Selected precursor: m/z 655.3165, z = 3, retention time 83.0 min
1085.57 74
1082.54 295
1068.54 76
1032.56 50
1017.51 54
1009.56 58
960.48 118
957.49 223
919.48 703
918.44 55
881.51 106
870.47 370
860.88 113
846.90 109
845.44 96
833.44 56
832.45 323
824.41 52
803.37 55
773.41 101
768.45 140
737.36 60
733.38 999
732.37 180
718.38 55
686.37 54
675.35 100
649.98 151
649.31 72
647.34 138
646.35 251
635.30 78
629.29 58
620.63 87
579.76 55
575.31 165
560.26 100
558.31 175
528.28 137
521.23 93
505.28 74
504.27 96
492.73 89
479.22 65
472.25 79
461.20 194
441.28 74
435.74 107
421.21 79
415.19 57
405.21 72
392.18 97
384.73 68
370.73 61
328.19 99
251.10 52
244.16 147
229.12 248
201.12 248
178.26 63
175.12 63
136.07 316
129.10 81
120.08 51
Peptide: REEIFGLDTYAAGSTSPK + a sodium ion in place of a proton (+21.982 Da) (site open)
Chance of being right: 40%
Other contenders: other, 60%
Annotation: 136.07 (imm Y), 732.37 (b6), 244.16 (y2), 647.34 (y7), 528.28 (b4), 860.88 (b16++), 560.26 (y11++), 675.35 (b5), 845.44 (b7), 129.10 (y1-H2O), 649.31 (precursor-H2O+++), 415.19 (b3), 718.38 (y8), 120.08 (imm F)

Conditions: Recorded for this sample: organism: Saccharomyces cerevisiae. The proteins underwent trypsin digestion. Fragmentation type: HCD.